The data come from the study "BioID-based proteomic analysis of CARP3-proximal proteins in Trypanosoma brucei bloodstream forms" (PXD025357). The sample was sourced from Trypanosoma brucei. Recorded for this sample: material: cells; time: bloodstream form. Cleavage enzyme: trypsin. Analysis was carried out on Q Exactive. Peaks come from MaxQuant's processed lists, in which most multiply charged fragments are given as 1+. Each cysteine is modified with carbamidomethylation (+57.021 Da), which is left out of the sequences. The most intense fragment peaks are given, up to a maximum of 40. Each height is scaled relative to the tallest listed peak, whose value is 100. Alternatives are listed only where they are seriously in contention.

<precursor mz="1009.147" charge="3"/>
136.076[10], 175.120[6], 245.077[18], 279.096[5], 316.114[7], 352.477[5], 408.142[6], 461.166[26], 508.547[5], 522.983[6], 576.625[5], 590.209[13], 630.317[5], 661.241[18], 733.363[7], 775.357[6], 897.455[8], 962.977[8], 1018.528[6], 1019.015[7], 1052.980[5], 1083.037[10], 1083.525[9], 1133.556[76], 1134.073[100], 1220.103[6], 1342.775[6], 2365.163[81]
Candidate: [Gln->pyro-Glu]-QAYDEAVTELETLDDEAYRESNLIVR, very likely, 90%
Formula: C130H201N33O50
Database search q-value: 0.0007
Protein: 14-3-3-like protein, putative (Tb11.01.1290, Q383X6)
Organism: Trypanosoma brucei
Residues the ladder does not order: Q1-D4, L10-E11, T12-V25
Peak identities:
imm(Y)	136.076
y1	175.120
internal DE	245.077
internal YD	279.096
internal DEA	316.114
internal YDE	408.142
b4	461.166
b5	590.209
b6	661.241
y15++	897.455
y17++	1018.528
y18++	1083.037
y19++	1133.556
y20	2365.163